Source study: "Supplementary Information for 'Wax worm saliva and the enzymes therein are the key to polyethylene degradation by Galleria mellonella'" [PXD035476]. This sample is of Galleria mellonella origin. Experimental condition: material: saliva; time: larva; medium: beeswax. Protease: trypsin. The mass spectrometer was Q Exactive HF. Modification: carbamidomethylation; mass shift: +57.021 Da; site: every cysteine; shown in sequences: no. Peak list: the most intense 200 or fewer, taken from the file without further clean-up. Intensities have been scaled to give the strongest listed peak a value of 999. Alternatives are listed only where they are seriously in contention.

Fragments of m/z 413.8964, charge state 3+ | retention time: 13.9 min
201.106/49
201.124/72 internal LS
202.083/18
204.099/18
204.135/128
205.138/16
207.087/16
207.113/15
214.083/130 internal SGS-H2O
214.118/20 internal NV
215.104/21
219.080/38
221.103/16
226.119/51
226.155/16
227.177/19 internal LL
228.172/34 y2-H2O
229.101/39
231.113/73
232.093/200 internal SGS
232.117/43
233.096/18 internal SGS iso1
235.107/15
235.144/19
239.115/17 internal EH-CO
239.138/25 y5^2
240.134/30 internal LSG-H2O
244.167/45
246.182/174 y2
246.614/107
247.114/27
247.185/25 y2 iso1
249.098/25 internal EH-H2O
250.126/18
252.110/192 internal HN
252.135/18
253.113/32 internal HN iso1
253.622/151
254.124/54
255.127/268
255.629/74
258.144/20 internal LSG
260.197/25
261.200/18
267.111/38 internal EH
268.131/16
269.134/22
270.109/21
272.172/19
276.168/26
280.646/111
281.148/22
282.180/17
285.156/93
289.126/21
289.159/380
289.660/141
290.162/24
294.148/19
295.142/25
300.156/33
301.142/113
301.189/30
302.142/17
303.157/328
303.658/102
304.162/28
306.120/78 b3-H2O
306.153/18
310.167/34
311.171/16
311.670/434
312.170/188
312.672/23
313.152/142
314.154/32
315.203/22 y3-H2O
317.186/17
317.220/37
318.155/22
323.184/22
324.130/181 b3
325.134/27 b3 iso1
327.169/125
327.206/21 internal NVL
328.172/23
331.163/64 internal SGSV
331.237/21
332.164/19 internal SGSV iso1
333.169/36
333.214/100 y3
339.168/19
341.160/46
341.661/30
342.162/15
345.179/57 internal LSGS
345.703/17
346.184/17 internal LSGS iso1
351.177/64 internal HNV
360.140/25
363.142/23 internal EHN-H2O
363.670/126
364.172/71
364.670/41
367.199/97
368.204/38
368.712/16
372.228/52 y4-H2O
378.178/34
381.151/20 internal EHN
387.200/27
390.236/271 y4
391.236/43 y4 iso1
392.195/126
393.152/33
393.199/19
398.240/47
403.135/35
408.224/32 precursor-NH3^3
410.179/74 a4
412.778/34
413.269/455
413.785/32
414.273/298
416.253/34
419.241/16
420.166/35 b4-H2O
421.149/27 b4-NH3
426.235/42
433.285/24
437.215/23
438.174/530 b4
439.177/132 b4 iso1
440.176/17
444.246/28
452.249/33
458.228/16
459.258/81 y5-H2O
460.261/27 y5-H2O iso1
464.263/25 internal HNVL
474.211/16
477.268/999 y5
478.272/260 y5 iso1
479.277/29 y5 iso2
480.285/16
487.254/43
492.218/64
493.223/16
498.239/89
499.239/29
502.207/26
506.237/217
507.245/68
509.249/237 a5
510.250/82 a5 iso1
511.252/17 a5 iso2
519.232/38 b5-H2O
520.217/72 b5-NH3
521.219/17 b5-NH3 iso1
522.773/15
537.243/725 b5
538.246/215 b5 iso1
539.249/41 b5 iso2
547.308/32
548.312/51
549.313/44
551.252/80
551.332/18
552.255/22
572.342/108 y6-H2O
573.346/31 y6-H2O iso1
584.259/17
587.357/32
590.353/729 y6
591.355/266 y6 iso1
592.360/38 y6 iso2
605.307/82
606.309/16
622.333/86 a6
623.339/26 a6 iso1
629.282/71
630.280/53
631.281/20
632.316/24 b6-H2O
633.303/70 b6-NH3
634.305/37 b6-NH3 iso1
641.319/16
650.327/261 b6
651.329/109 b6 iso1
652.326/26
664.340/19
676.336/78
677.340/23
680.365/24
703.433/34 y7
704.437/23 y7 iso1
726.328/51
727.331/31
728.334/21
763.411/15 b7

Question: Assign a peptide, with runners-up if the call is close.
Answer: GEHNVLLSGSVK (confident)

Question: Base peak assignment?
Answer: The signal at m/z 477.268 is annotated y5: the last 5 residues (SGSVK), charge 1+.

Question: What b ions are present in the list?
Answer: b3, b4, b5, b6 and b7.

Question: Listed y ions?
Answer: y2, y3, y4, y5, y6 and y7.